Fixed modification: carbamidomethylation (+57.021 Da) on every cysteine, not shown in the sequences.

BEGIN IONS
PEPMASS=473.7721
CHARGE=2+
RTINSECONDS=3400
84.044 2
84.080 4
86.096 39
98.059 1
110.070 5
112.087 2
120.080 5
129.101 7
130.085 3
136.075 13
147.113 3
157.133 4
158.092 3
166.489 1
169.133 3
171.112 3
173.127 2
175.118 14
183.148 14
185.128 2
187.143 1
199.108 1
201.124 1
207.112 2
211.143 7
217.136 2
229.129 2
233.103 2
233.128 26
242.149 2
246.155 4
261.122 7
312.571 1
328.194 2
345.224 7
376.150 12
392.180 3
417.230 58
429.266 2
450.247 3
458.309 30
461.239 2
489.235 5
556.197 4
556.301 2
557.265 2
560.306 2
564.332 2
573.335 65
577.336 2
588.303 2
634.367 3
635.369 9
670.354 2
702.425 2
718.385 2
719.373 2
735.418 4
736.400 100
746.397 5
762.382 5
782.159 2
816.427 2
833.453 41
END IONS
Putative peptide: LPYDLVAR, 0.99
Formula: C44H71N11O12
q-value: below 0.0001
Protein match: GMP synthase [glutamine-hydrolyzing] (TGME49_230450, A0A125YR57)
Position in protein: 532-539
Measured neutral mass: 945.530 Da
Stretches of unproven order: none
Marked peaks:
* 175.118 = y1
* 246.155 = y2
* 345.224 = y3
* 458.309 = y4
* 573.335 = y5
* 736.400 = y6
* 833.453 = y7
* 417.230 = y7²⁺
* 211.143 = b2
* 489.235 = b4
* 158.092 = y1-NH3
* 229.129 = y2-NH3
* 328.194 = y3-NH3
* 718.385 = y6-H2O
* 719.373 = y6-NH3
* 816.427 = y7-NH3
* 183.148 = a2
* 461.239 = a4
* 171.112 = int(VA)
* 233.128 = int(PY-CO)
* 261.122 = int(PY)
* 376.150 = int(PYD)
* 392.180 = int(YDL)
* 588.303 = int(PYDLV)
* 86.096 = L/I immonium
* 112.087 = R-NH3 immonium
* 136.075 = Y immonium

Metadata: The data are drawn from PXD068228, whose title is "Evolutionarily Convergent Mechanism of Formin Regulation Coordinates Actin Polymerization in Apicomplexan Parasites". The origin of the sample is Toxoplasma gondii ME49. Conditions of this sample: strain: ME49; extract: in-gel tryptic digest. Proteins were subjected to digestion with trypsin. The experiment used Orbitrap Eclipse as its mass spectrometer.